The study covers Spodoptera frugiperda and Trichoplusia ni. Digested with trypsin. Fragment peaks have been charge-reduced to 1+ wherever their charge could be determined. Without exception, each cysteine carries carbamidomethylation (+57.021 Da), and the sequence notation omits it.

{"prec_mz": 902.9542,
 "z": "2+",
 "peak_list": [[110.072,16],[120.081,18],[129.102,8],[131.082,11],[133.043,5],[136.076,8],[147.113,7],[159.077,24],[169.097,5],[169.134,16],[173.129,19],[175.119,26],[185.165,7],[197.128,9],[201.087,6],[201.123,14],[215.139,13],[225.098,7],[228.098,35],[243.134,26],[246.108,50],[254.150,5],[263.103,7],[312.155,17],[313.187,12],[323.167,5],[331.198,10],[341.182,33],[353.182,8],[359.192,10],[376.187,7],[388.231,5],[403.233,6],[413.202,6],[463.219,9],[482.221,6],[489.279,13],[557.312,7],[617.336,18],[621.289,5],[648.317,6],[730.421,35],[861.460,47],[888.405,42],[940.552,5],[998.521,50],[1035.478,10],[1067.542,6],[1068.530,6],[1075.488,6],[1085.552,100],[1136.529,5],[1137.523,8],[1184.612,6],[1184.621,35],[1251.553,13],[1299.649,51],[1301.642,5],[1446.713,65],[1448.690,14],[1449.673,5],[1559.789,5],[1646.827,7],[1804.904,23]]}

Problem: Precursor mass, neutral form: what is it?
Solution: 1803.894 Da [(m/z − 1.00728) × 2].

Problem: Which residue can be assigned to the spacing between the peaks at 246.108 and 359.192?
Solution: Difference 113.084, in line with leucine or isoleucine (L/I) (residue mass 113.084).

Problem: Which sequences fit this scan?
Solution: SASIFDVSHMLQTNVR
P(correct): 99%

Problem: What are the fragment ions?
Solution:
m/z 110.072: imm H
m/z 120.081: imm F
m/z 131.082: a2
m/z 159.077: b2
m/z 173.129: internal SI-CO
m/z 175.119: y1
m/z 201.123: internal SI
m/z 225.098: internal SH
m/z 228.098: b3-H2O
m/z 246.108: b3
m/z 263.103: internal FD
m/z 331.198: a4
m/z 341.182: b4-H2O
m/z 359.192: b4
m/z 376.187: internal IFD
m/z 388.231: y3
m/z 463.219: internal SIFD
m/z 489.279: y4
m/z 617.336: y5
m/z 621.289: b6
m/z 730.421: y6
m/z 861.460: y7
m/z 998.521: y8
m/z 1067.542: y9-H2O
m/z 1068.530: y9-NH3
m/z 1075.488: b10
m/z 1085.552: y9
m/z 1184.621: y10
m/z 1299.649: y11
m/z 1446.713: y12
m/z 1559.789: y13
m/z 1646.827: y14
m/z 1804.904: precursor

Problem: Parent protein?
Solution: Aminomethyltransferase (SFRICE_007484, A0A2H1WFZ6, Spodoptera frugiperda), residues 80 to 95 (shared; other genes: 2).

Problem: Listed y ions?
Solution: y1, y3, y4, y5, y6, y7, y8, y9, y10, y11, y12, y13 and y14.